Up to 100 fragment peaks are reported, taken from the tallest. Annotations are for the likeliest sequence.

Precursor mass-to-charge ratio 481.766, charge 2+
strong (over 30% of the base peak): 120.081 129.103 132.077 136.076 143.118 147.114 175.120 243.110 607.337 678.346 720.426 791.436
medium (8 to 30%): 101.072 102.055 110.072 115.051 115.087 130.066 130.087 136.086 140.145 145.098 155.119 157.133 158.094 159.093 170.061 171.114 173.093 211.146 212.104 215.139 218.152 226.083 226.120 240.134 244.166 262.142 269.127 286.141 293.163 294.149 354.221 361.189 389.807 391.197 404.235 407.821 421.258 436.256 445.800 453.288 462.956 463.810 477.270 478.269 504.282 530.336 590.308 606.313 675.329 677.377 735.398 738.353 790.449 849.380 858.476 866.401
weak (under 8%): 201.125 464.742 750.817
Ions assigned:
- 101.072: Q immonium
- 120.081: F immonium
- 158.094: y(1)-NH3+
- 159.093: W immonium
- 175.120: y(1)+
- 226.083: b(2)-NH3+
- 243.110: b(2)+
- 404.235: y(3)-NH3+
- 421.258: y(3)+
- 590.308: y(4)-NH3+
- 607.337: y(4)+
- 720.426: y(5)+
What it could be:
- NQIWFVR 90%
PTMs: none
Intensity explained: 30%
Stretches of unproven order: N1-Q2, F5-V6

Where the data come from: Organism of origin: Saccharomyces cerevisiae. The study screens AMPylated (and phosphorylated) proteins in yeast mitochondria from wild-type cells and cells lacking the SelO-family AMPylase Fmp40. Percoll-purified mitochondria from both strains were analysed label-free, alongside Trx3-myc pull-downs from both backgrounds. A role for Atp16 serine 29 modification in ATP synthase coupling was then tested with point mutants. Sample conditions: material: mitochondria; genotype: wild type; method: Orbitrap Exploris 480, DDA positive mode. Digestion of the proteins employed trypsin. Ions fragmented via HCD.